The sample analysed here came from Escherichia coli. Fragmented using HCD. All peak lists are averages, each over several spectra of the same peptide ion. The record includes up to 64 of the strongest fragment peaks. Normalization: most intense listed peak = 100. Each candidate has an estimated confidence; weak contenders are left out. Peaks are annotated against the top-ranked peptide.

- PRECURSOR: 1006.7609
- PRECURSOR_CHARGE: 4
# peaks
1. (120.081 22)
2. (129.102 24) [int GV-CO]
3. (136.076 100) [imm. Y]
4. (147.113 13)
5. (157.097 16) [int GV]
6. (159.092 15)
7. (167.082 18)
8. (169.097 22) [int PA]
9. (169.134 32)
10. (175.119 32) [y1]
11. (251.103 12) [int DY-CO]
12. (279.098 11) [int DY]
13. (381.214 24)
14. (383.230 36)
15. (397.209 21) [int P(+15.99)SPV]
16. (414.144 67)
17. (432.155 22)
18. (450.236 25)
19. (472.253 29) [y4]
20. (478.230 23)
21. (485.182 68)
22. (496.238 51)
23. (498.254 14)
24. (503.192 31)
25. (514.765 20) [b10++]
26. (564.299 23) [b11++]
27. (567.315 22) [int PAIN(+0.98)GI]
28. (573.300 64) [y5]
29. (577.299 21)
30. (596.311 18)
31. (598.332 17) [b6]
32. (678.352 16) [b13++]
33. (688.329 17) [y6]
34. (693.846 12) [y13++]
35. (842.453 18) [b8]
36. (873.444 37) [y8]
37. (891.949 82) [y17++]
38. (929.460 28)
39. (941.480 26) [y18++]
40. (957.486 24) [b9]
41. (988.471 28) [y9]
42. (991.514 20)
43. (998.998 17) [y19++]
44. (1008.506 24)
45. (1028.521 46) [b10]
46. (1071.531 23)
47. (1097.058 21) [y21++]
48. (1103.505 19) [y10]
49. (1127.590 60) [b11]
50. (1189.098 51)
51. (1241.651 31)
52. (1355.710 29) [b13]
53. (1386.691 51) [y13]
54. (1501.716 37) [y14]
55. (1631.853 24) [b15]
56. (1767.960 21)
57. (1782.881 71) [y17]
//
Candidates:
1) NKGVQAMLDAVIDYLP(+15.99)SPVDVPAIN(+0.98)GILDDGKDTPAER (high, 90%)
2) NKGVQAMLDAVIDYLPSP(+15.99)VDVPAIN(+0.98)GILDDGKDTPAER (very low, 10%)
Same sequence; the site is what is uncertain.
Mods: oxidation on P16 and deamidation on N25 | Elemental formula: C175H283N45O61S | Matched intensity: 60% | Bond coverage: 20 of 37 | Organism: Escherichia coli | Order not shown by the fragments: N1-A6, M7-L8, I12-D13, Y14-L15, P16-S17, P18-V19, P22-I24, G26-L28, G31-K32, P35-E37